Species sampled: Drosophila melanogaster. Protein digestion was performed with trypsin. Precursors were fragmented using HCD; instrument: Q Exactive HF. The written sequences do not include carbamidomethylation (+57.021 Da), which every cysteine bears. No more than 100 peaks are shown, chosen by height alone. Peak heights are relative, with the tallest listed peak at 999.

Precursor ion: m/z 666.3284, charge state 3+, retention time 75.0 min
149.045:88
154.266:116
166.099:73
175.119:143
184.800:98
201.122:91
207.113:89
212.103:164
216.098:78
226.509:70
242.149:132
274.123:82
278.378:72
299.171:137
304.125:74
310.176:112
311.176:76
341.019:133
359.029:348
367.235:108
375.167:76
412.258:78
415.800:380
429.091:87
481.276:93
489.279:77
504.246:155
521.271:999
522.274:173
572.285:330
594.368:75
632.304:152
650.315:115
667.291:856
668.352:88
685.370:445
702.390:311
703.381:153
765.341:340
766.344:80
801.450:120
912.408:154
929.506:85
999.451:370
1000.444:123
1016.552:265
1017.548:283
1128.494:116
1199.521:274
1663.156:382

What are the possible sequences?
QAVLCILAESFDEPNYK
Match probability: 99%

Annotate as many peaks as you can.
- 310.176: y2
- 521.271: y4
- 650.315: y5
- 765.341: y6
- 912.408: y7
- 999.451: y8
- 1128.494: y9
- 1199.521: y10
- 299.171: b3
- 412.258: b4
- 572.285: b5
- 685.370: b6
- 504.246: y4-NH3
- 632.304: y5-H2O
- 212.103: int. PN
- 274.123: int. LC
- 375.167: int. PNY
- 522.274: y4 isotope
- 766.344: y6 isotope

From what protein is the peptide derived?
Small ribosomal subunit protein eS12 (RpS12, P80455), residues 53 to 69.